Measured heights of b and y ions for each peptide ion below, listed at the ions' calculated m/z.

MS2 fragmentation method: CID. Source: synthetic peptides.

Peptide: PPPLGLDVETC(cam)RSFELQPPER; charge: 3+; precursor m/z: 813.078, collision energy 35
498.267,7% y4
575.355,2% b6
626.326,3% y5
668.340,2% b12++
690.382,10% b7
711.856,2% b13++
739.410,7% y6
760.370,11% y12++
785.390,5% b14++
824.891,5% y13++
849.911,3% b15++
874.425,18% y14++
918.493,3% b9
931.939,13% y15++
970.483,5% b17++
988.481,7% y16++
1016.991,43% y17++
1019.541,2% b10
1073.533,11% y18++
1102.553,2% y9
1122.060,100% y19++
1132.057,3% b20++
1170.586,16% y20++

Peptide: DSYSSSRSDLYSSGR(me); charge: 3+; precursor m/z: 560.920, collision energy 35
189.135,1% y1
203.066,6% b2
246.156,5% y2
292.145,13% y5++
333.188,17% y3
348.687,9% y6++
366.130,5% b3
392.167,3% b7++
420.220,78% y4
435.683,3% b8++
449.717,2% y8++
453.162,10% b4
493.197,47% b9++
527.767,5% y9++
540.194,4% b5
549.739,58% b10++
571.283,17% y10++
583.283,54% y5
614.799,38% y11++
627.226,1% b6
631.270,68% b11++
658.315,100% y12++
674.786,11% b12++
696.367,8% y6
718.302,4% b13++
739.847,42% y13++
783.327,4% b7
811.394,2% y7
870.359,1% b8
898.427,3% y8
985.386,9% b9
1098.470,11% b10

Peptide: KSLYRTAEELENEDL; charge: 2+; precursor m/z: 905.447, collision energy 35
490.214,3% y4
596.322,3% b10++
619.257,3% y5
648.383,5% b5
660.843,4% b11++
717.865,15% b12++
732.341,5% y6
749.430,3% b6
782.386,35% b13++
820.468,6% b7
839.900,100% b14++
841.399,17% y14++
861.384,3% y7
949.510,13% b8
990.426,1% y8
1061.463,2% y9
1078.553,14% b9
1191.637,16% b10
1318.612,2% y11
1320.679,18% b11
1434.722,2% b12
1481.675,2% y12
1594.760,1% y13
1681.792,4% y14

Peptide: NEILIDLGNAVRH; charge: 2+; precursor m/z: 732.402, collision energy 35
244.093,14% b2
312.178,18% y2
357.177,73% b3
383.720,2% y7++
411.246,10% y3
441.233,2% y8++
470.261,43% b4
482.283,12% y4
497.775,5% y9++
554.317,13% y10++
583.345,20% b5
596.326,17% y5
610.859,52% y11++
653.348,76% y6
654.867,19% b12++
675.380,8% y12++
698.372,21% b6
766.432,68% y7
811.456,9% b7
868.477,5% b8
881.459,100% y8
982.520,4% b9
994.543,77% y9
1053.557,12% b10
1107.627,59% y10
1152.626,10% b11
1220.711,9% y11
1308.727,50% b12

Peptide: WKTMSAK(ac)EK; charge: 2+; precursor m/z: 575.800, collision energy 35
276.155,1% y2
315.182,21% b2
416.229,6% b3
446.261,2% y3
482.760,9% y8++
502.747,1% b8++
517.298,3% y4
547.270,3% b4
604.330,10% y5
634.302,1% b5
705.339,1% b6
735.371,19% y6
836.418,100% y7
875.444,3% b7
964.513,3% y8
1004.487,5% b8

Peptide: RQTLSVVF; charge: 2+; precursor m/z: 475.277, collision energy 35
166.086,26% y1
265.155,15% y2
343.203,9% b6++
364.223,1% y3
392.737,100% b7++
451.255,3% y4
499.299,3% b4
586.331,3% b5
685.399,43% b6
784.468,72% b7

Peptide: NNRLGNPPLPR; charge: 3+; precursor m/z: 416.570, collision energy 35
175.119,1% y1
241.658,2% y4++
272.172,1% y2
290.184,100% y5++
335.175,10% b6++
347.206,3% y6++
375.716,9% y7++
383.701,13% b7++
385.194,3% b3
432.259,2% y8++
482.309,26% y4
498.278,1% b4
510.309,7% y9++
555.300,3% b5
567.331,3% y10++
579.361,16% y5
669.343,24% b6

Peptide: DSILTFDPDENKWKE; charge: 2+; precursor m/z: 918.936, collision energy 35
276.155,1% y2
316.150,5% b3
429.234,5% b4
462.235,4% y3
523.251,2% y8++
530.282,7% b5
590.330,4% y4
654.299,1% y10++
677.350,3% b6
704.373,9% y5
761.365,11% y12++
792.377,13% b7
817.907,4% y13++
833.415,11% y6
845.410,3% b14++
861.423,17% y14++
948.442,2% y7
1004.457,1% b9
1045.495,100% y8
1133.500,3% b10
1160.522,22% y9
1247.543,2% b11
1307.590,14% y10
1375.638,4% b12
1408.638,15% y11
1521.722,3% y12
1561.717,11% b13

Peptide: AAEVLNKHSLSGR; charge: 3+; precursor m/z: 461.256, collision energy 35
143.081,13% b2
175.119,4% y1
232.140,3% y2
260.148,2% y5++
272.124,18% b3
319.172,35% y3
328.677,15% y6++
363.711,2% b7++
371.193,14% b4
392.725,5% y7++
432.257,19% y4
449.746,76% y8++
475.756,3% b9++
484.277,8% b5
506.288,86% y9++
519.289,12% y5
532.298,41% b10++
555.823,68% y10++
575.814,5% b11++
598.320,12% b6
604.325,4% b12++
620.344,100% y11++
656.347,27% y6
726.414,3% b7

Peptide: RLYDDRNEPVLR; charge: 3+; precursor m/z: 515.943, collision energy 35
175.119,2% y1
410.209,2% b6++
433.256,2% b3
442.259,19% y7++
467.230,2% b7++
484.324,9% y4
499.773,100% y8++
531.752,6% b8++
548.283,42% b4
629.812,4% b10++
638.818,1% y10++
663.310,5% b5
686.354,5% b11++
695.360,3% y11++
727.410,2% y6

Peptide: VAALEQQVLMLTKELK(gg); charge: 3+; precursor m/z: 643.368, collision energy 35
242.150,11% b3
261.156,24% y1
355.234,6% b4
366.716,2% y5++
374.240,6% y2
423.258,4% y6++
484.277,5% b5
488.778,7% y7++
503.282,4% y3
545.320,6% y8++
594.855,4% y9++
612.335,4% b6
631.377,17% y4
658.884,4% y10++
713.410,4% b13++
722.913,13% y11++
732.425,28% y5
740.394,8% b7
777.932,26% b14++
787.435,34% y12++
834.474,5% b15++
839.462,15% b8
843.977,60% y13++
845.509,40% y6
879.495,100% y14++
915.014,55% y15++
952.546,13% b9
976.550,13% y7
1083.587,9% b10
1089.634,5% y8
1196.671,2% b11

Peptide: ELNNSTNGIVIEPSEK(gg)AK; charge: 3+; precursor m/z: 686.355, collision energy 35
218.150,1% y2
243.134,8% b2
338.685,12% y5++
357.177,1% b3
451.733,10% y7++
460.288,3% y3
471.220,2% b4
508.275,13% y8++
558.252,30% b5
589.330,5% y4
614.351,3% y10++
659.299,5% b6
676.362,5% y5
699.883,17% y12++
750.407,83% y13++
773.415,100% y6
793.923,84% y14++
830.364,4% b8
850.944,21% y15++
902.458,28% y7
907.966,75% y16++
943.448,9% b9
955.976,1% b17++
964.508,1% y17++
1015.542,19% y8
1042.516,13% b10
1114.610,8% y9
1155.600,2% b11
1284.643,2% b12

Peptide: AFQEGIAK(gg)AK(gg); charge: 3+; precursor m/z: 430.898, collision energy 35
219.113,19% b2
261.156,34% y1
287.669,15% y3++
323.188,35% y4++
332.193,50% y2
347.171,6% b3
379.730,2% y5++
408.240,7% y6++
472.762,12% y7++
476.214,5% b4
480.251,20% b8++
515.769,10% b9++
533.235,16% b5
536.791,100% y8++
574.331,28% y3
610.325,3% y9++
645.368,24% y4
646.320,36% b6
717.357,7% b7
815.473,1% y6